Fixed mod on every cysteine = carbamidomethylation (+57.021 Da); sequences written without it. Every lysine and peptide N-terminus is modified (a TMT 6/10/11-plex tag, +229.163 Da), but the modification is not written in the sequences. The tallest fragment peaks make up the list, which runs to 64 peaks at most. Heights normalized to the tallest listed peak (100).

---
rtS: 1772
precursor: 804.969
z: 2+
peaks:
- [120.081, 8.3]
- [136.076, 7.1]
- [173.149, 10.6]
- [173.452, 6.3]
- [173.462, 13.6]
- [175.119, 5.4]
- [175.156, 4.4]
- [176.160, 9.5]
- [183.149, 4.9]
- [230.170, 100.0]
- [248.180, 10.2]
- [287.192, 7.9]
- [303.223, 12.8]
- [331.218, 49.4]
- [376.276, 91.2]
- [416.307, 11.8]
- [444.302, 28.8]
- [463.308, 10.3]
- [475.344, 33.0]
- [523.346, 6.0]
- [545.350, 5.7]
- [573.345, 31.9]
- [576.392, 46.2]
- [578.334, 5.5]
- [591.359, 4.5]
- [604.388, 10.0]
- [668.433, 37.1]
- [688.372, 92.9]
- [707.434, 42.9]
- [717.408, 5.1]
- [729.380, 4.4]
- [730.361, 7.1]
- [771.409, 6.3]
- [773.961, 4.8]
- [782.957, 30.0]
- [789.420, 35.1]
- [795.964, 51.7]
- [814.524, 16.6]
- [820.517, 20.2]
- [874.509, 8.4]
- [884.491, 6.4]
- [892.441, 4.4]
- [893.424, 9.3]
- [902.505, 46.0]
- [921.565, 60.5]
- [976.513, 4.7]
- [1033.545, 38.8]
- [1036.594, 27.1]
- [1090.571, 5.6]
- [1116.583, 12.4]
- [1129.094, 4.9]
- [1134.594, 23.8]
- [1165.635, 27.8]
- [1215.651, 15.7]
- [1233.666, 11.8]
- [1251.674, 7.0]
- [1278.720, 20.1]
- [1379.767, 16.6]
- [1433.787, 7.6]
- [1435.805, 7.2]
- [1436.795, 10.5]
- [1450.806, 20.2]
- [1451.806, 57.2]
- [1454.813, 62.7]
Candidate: TIEDTLMTVK [99%]
Chemical formula: C65[13C]8H127N13[15N]2O22S | Share of listed intensity explained: 68% | Cleavages seen: 9 of 9 | Order not fixed by the main ion series: none
Assignments: 230.170 whole tag | 303.223 a1 | 331.218 b1 | 376.276 y1 | 416.307 a2 | 444.302 b2 | 475.344 y2 | 545.350 a3 | 573.345 b3 | 576.392 y3 | 688.372 b4 | 707.434 y4 | 771.409 b5-H2O | 789.420 b5 | 795.964 p-H2O++ | 820.517 y5 | 874.509 a6 | 884.491 b6-H2O | 902.505 b6 | 921.565 y6 | 1033.545 b7 | 1036.594 y7 | 1116.583 b8-H2O | 1134.594 b8 | 1165.635 y8 | 1215.651 b9-H2O | 1233.666 b9 | 1278.720 y9

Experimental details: Sample organism: Homo sapiens. Conditions of this sample: material: sperm from semen; clinical group: normal. Proteolytic enzyme: trypsin. Setup: Orbitrap Fusion, HCD.